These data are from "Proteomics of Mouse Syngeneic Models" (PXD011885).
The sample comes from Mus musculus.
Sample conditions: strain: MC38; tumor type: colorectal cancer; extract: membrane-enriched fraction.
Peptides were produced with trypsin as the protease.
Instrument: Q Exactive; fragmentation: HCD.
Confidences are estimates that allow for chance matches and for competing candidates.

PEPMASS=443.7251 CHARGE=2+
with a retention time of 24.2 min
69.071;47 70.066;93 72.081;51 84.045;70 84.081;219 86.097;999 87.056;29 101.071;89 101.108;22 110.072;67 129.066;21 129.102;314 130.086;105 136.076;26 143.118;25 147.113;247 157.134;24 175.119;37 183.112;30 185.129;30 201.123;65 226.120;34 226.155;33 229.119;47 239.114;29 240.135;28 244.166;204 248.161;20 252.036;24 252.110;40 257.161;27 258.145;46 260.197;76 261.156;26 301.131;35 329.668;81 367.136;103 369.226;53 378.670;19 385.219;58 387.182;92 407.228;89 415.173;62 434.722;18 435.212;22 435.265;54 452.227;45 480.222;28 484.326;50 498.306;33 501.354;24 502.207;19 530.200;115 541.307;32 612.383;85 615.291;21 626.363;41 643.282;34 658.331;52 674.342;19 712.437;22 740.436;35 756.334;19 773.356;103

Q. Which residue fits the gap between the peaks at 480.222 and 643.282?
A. Measured gap 163.060 versus residue mass 163.063: a match to tyrosine (Y).

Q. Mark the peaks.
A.
70.07 Imm-P
84.08 Imm-K-NH3
86.10 Imm-L/I
87.06 Imm-N
101.11 Imm-K
110.07 Imm-H
129.10 y1-H2O
130.09 y1-NH3
136.08 Imm-Y
147.11 y1
201.12 a2
226.16 y2-H2O
229.12 b2
244.17 y2
252.11 int NH
301.13 int HY
329.67 y5^2
367.14 int DNH
378.67 y6-NH3^2
387.18 y6^2
407.23 y3
415.17 int NHY
434.72 p-H2O^2
435.21 p-NH3^2
452.23 a4
480.22 b4
530.20 int DNHY
615.29 a5
643.28 b5
658.33 y5
756.33 y6-NH3
773.36 y6

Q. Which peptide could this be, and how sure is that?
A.
1. IDNHYPK	99%